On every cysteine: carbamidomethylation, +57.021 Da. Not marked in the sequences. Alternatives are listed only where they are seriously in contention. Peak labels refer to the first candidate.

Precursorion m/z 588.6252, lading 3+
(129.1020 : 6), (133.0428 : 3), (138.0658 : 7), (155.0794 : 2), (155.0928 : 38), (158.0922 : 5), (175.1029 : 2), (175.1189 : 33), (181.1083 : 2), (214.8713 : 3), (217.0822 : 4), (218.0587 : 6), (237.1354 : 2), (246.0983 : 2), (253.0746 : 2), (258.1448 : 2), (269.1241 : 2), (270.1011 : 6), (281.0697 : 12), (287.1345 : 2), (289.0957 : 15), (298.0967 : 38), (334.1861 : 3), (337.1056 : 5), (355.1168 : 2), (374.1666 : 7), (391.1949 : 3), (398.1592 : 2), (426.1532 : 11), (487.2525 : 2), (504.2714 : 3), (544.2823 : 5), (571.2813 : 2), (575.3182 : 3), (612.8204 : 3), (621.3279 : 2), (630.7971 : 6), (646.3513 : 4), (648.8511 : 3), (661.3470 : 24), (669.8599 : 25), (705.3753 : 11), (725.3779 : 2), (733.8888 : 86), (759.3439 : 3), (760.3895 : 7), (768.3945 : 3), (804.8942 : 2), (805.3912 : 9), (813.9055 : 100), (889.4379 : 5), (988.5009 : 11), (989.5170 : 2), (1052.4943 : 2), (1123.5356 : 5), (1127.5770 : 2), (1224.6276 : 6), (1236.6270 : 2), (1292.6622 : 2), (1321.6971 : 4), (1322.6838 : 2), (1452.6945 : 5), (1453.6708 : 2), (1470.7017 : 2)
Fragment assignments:
133.0428	immonium C(cam)
158.0922	y1-17
175.1189	y1
217.0822	SE internal
218.0587	CG internal
270.1011	a2
287.1345	y2-17
289.0957	CGA internal
298.0967	b2
337.1056	b3-18
355.1168	b3
374.1666	y3-17
391.1949	y3
398.1592	a4
426.1532	b4
487.2525	y4-17
504.2714	y4
575.3182	y5
612.8204	y11-17(2+)
621.3279	y11(2+)
630.7971	b12(2+)
646.3513	y6
661.3470	y12-17(2+)
669.8599	y12(2+)
705.3753	y13(2+)
725.3779	y14-17(2+)
733.8888	y14(2+)
759.3439	b7-17
760.3895	y7
804.8942	y15-18(2+)
805.3912	y15-17(2+)
813.9055	y15(2+)
889.4379	y8
988.5009	y9
1127.5770	y10-17
1224.6276	y11-17
1321.6971	y12-17
Best hit: HCGAPPRVENAALSER
Estimated confidence: near certain
PTMs: only the fixed ones
Elemental formula: C72H118N26O24S
Monoisotopic mass: 1762.8533 Da
Precursor mass error: +0.3 ppm
Matched intensity: 79%
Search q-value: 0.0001
Source protein: Sushi domain-containing protein (DPMN_150157, A0A9D4FFV8)
Protein positions: 258-273
Protein's organism: Dreissena polymorpha
Measured neutral mass: 1762.854 Da

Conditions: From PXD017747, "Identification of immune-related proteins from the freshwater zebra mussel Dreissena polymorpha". The sample was taken from Dreissena polymorpha. Digestion protease: trypsin. Data were collected on Q Exactive HF.